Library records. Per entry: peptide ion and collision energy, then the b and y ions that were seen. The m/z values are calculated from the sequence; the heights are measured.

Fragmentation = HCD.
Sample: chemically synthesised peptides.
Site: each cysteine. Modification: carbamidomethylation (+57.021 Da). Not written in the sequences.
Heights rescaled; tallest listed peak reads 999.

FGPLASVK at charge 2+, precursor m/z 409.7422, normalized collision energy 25
> 147.113;33 "y1"
> 205.097;153 "b2"
> 246.181;11 "y2"
> 259.171;1 "y5^2+"
> 302.150;15 "b3"
> 307.697;999 "y6^2+"
> 333.213;34 "y3"
> 336.208;56 "y7^2+"
> 404.250;100 "y4"
> 415.234;4 "b4"
> 486.271;6 "b5"
> 517.334;66 "y5"
> 573.303;1 "b6"
> 614.387;256 "y6"
> 671.409;279 "y7"

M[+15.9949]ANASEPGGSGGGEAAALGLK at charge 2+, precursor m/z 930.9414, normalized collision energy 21
> 147.113;9 "y1"
> 219.080;47 "b2"
> 260.197;8 "y2"
> 317.218;63 "y3"
> 333.123;42 "b3"
> 404.160;150 "b4"
> 430.302;31 "y4"
> 491.192;56 "b5"
> 501.340;36 "y5"
> 572.377;18 "y6"
> 620.234;336 "b6"
> 621.328;62 "y15^2+"
> 643.414;20 "y7"
> 685.849;13 "y16^2+"
> 717.287;9 "b7"
> 729.365;5 "y17^2+"
> 764.884;12 "y18^2+"
> 774.309;12 "b8"
> 821.905;75 "y19^2+"
> 829.478;10 "y9"
> 831.330;15 "b9"
> 857.424;6 "y20^2+"
> 886.499;13 "y10"
> 918.362;26 "b10"
> 943.521;57 "y11"
> 975.384;6 "b11"
> 1030.553;32 "y12"
> 1032.405;5 "b12"
> 1087.574;28 "y13"
> 1144.596;24 "y14"
> 1218.469;9 "b14"
> 1241.648;999 "y15"
> 1289.506;8 "b15"
> 1360.543;16 "b16"
> 1370.691;101 "y16"
> 1431.580;14 "b17"
> 1457.723;99 "y17"
> 1528.760;41 "y18"
> 1544.665;27 "b18"
> 1642.803;5 "y19"
> 1714.770;4 "b20"

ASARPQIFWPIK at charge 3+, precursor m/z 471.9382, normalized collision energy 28
> 147.113;80 "y1"
> 159.076;107 "b2"
> 179.128;2 "y3^2+"
> 193.611;10 "b4^2+"
> 242.137;3 "b5^2+"
> 260.197;14 "y2"
> 272.168;4 "y4^2+"
> 306.167;62 "b6^2+"
> 345.702;15 "y5^2+"
> 357.250;258 "y3"
> 362.709;28 "b7^2+"
> 386.215;22 "b4"
> 402.244;2 "y6^2+"
> 436.243;18 "b8^2+"
> 466.274;9 "y7^2+"
> 483.267;2 "b5"
> 514.800;20 "y8^2+"
> 529.283;13 "b9^2+"
> 543.329;115 "y4"
> 577.809;6 "b10^2+"
> 592.851;48 "y9^2+"
> 611.326;143 "b6"
> 628.369;813 "y10^2+"
> 634.351;1 "b11^2+"
> 671.885;999 "y11^2+"
> 690.397;114 "y5"
> 724.410;66 "b7"
> 803.481;28 "y6"
> 871.478;35 "b8"
> 931.540;3 "y7"
> 1028.593;21 "y8"
> 1057.558;6 "b9"

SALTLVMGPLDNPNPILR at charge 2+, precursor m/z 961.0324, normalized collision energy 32
> 159.076;44 "b2"
> 175.119;121 "y1"
> 272.160;120 "b3"
> 288.203;56 "y2"
> 373.208;219 "b4"
> 486.292;162 "b5"
> 498.340;109 "y4"
> 574.825;58 "y10^2+"
> 585.361;128 "b6"
> 709.436;218 "y6"
> 716.401;33 "b7"
> 773.423;29 "b8"
> 823.478;399 "y7"
> 938.505;68 "y8"
> 1148.642;581 "y10"
> 1205.664;999 "y11"
> 1336.704;749 "y12"
> 1435.773;317 "y13"
> 1548.857;86 "y14"

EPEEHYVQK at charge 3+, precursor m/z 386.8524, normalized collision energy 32
> 147.113;999 "y1"
> 227.103;142 "b2"
> 275.171;363 "y2"
> 337.685;726 "y5^2+"
> 356.145;81 "b3"
> 374.240;513 "y3"
> 402.206;124 "y6^2+"
> 466.727;192 "y7^2+"
> 515.254;139 "y8^2+"
> 537.303;791 "y4"
> 674.362;191 "y5"

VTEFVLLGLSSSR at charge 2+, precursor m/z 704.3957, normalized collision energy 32
> 175.119;49 "y1"
> 201.123;199 "b2"
> 262.151;61 "y2"
> 330.166;103 "b3"
> 349.183;164 "y3"
> 436.215;168 "y4"
> 477.234;256 "b4"
> 549.299;121 "y5"
> 576.303;49 "b5"
> 606.321;999 "y6"
> 689.387;103 "b6"
> 719.405;556 "y7"
> 832.489;808 "y8"
> 931.557;377 "y9"
> 1078.625;270 "y10"
> 1207.668;247 "y11"
> 1308.716;46 "y12"

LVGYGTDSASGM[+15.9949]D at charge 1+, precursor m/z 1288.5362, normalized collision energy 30
> 270.181;390 "b3"
> 281.080;808 "y2"
> 338.102;524 "y3"
> 425.134;999 "y4"
> 496.171;625 "y5"
> 583.203;639 "y6"
> 698.230;249 "y7"
> 706.341;312 "b7"
> 793.373;309 "b8"
> 856.299;623 "y9"
> 864.410;406 "b9"
> 1019.362;307 "y10"
> 1076.384;830 "y11"